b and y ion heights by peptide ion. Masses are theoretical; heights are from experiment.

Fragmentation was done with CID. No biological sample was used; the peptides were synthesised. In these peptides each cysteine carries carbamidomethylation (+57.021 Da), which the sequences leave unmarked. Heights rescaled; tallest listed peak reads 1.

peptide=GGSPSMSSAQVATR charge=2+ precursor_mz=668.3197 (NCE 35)
202.082 | 0.01 = b3
276.167 | 0.02 = y2
299.135 | 0.01 = b4
347.204 | 0.05 = y3
386.167 | 0.01 = b5
410.220 | 0.01 = y8^2+
446.272 | 0.03 = y4
517.208 | 0.06 = b6
519.256 | 0.01 = y10^2+
567.782 | 1.00 = y11^2+
574.331 | 0.03 = y5
604.240 | 0.03 = b7
611.298 | 0.10 = y12^2+
639.809 | 0.01 = y13^2+
645.368 | 0.04 = y6
691.272 | 0.01 = b8
732.400 | 0.07 = y7
762.309 | 0.01 = b9
819.432 | 0.20 = y8
890.367 | 0.01 = b10
950.472 | 0.06 = y9
989.436 | 0.04 = b11
1037.504 | 0.02 = y10
1060.473 | 0.02 = b12
1134.557 | 0.02 = y11
1161.521 | 0.02 = b13

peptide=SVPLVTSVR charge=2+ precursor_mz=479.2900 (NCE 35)
175.119 | 0.01 = y1
187.108 | 0.05 = b2
274.187 | 0.01 = y2
284.160 | 0.01 = b3
361.219 | 0.01 = y3
386.240 | 1.00 = y7^2+
397.245 | 0.01 = b4
462.267 | 0.02 = y4
496.313 | 0.01 = b5
561.336 | 0.01 = y5
597.361 | 0.01 = b6
674.420 | 0.01 = y6
684.393 | 0.01 = b7
771.472 | 0.12 = y7
783.461 | 0.01 = b8

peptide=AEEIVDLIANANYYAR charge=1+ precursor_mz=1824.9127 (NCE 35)
542.282 | 0.01 = b5
572.283 | 0.01 = y4
657.309 | 0.01 = b6
686.326 | 0.01 = y5
757.363 | 0.02 = y6
770.393 | 0.02 = b7
871.406 | 0.02 = y7
883.477 | 0.01 = b8
942.443 | 0.02 = y8
954.514 | 0.01 = b9
1055.527 | 0.02 = y9
1068.557 | 0.01 = b10
1139.594 | 0.01 = b11
1168.611 | 1.00 = y10
1253.637 | 0.01 = b12
1283.638 | 0.04 = y11
1382.706 | 0.02 = y12
1416.701 | 0.01 = b13
1495.790 | 0.15 = y13
1579.764 | 0.01 = b14
1624.833 | 0.16 = y14
1650.801 | 0.01 = b15
1753.875 | 0.01 = y15

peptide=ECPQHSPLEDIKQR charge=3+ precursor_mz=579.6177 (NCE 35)
175.119 | 0.01 = y1
216.140 | 0.01 = y3^2+
272.682 | 0.18 = y4^2+
290.081 | 0.07 = b2
303.178 | 0.04 = y2
330.195 | 0.04 = y5^2+
370.145 | 0.01 = b6^2+
387.133 | 0.01 = b3
394.717 | 0.02 = y6^2+
418.671 | 0.01 = b7^2+
431.272 | 0.08 = y3
451.259 | 0.01 = y7^2+
475.213 | 0.01 = b8^2+
499.785 | 0.07 = y8^2+
515.192 | 0.02 = b4
539.735 | 0.01 = b9^2+
543.301 | 0.20 = y9^2+
544.357 | 0.06 = y4
597.248 | 0.01 = b10^2+
611.831 | 0.14 = y10^2+
652.251 | 0.01 = b5
659.383 | 0.05 = y5
675.860 | 0.01 = y11^2+
724.386 | 1.00 = y12^2+
739.283 | 0.01 = b6
781.867 | 0.02 = b13^2+
788.426 | 0.03 = y6
804.402 | 0.01 = y13^2+
836.336 | 0.01 = b7
901.510 | 0.01 = y7
949.420 | 0.01 = b8
998.563 | 0.01 = y8
1078.462 | 0.01 = b9
1085.595 | 0.01 = y9
1193.489 | 0.01 = b10
1222.654 | 0.01 = y10
1306.573 | 0.01 = b11

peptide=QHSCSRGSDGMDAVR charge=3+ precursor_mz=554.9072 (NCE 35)
173.116 | 0.01 = y3^2+
175.119 | 0.04 = y1
177.082 | 0.01 = b3^2+
257.097 | 0.01 = b4^2+
266.125 | 0.03 = b2
274.187 | 0.01 = y2
296.150 | 0.01 = y5^2+
345.224 | 0.26 = y3
353.157 | 0.02 = b3
382.174 | 0.01 = y7^2+
407.175 | 0.01 = b7^2+
454.201 | 0.05 = y9^2+
460.251 | 0.12 = y4
508.204 | 0.04 = b9^2+
513.187 | 0.07 = b4
532.251 | 0.13 = y10^2+
536.715 | 0.17 = b10^2+
575.767 | 0.27 = y11^2+
591.292 | 0.05 = y5
648.313 | 0.31 = y6
655.782 | 0.19 = y12^2+
695.267 | 0.03 = b13^2+
699.298 | 1.00 = y13^2+
744.801 | 0.04 = b14^2+
756.321 | 0.01 = b6
763.340 | 0.07 = y7
767.828 | 0.03 = y14^2+
813.342 | 0.01 = b7
850.372 | 0.02 = y8
900.374 | 0.01 = b8
907.394 | 0.03 = y9
1015.401 | 0.01 = b9
1072.422 | 0.01 = b10
1150.527 | 0.01 = y11
1203.463 | 0.01 = b11
1389.527 | 0.01 = b13

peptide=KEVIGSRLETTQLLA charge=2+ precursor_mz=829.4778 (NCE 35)
258.145 | 0.01 = b2
316.223 | 0.01 = y3
357.213 | 0.01 = b3
442.272 | 0.01 = b8^2+
444.282 | 0.01 = y4
470.297 | 0.02 = b4
506.793 | 0.01 = b9^2+
527.319 | 0.01 = b5
545.329 | 0.01 = y5
557.317 | 0.02 = b10^2+
566.322 | 0.01 = y10^2+
607.841 | 0.01 = b11^2+
614.351 | 0.01 = b6
646.377 | 0.01 = y6
651.375 | 0.01 = y12^2+
671.870 | 0.11 = b12^2+
728.412 | 0.38 = b13^2+
765.430 | 0.01 = y14^2+
784.954 | 1.00 = b14^2+
883.536 | 0.02 = b8
888.504 | 0.01 = y8
1012.579 | 0.07 = b9
1044.605 | 0.01 = y9
1113.626 | 0.02 = b10
1131.637 | 0.01 = y10
1188.658 | 0.04 = y11
1214.674 | 0.03 = b11
1301.742 | 0.02 = y12
1342.733 | 0.02 = b12
1400.811 | 0.02 = y13
1455.817 | 0.01 = b13
1529.853 | 0.01 = y14

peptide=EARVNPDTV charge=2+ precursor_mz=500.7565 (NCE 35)
201.087 | 0.03 = b2
219.134 | 0.10 = y2
228.632 | 0.01 = b4^2+
334.161 | 0.01 = y3
334.180 | 0.01 = b6^2+
357.188 | 0.02 = b3
431.214 | 0.28 = y4
436.235 | 0.04 = y8^2+
442.217 | 1.00 = b8^2+
456.257 | 0.16 = b4
545.257 | 0.02 = y5
570.299 | 0.37 = b5
644.325 | 0.01 = y6
667.352 | 0.01 = b6
782.379 | 0.20 = b7
800.426 | 0.04 = y7
871.463 | 0.02 = y8
883.427 | 0.10 = b8

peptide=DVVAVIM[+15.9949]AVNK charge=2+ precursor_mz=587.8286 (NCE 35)
215.103 | 0.22 = b2
261.156 | 0.48 = y2
314.171 | 0.31 = b3
360.224 | 0.25 = y3
385.208 | 0.48 = b4
395.728 | 0.01 = y7^2+
431.247 | 0.28 = y8^2+
431.261 | 0.28 = y4
480.781 | 0.51 = y9^2+
484.277 | 0.85 = b5
530.315 | 0.02 = y10^2+
578.297 | 0.77 = y5
597.361 | 0.13 = b6
691.381 | 1.00 = y6
744.396 | 0.27 = b7
790.449 | 0.50 = y7
815.433 | 0.27 = b8
861.486 | 0.65 = y8
914.502 | 0.88 = b9
960.555 | 0.26 = y9
1028.544 | 0.22 = b10
1059.623 | 0.01 = y10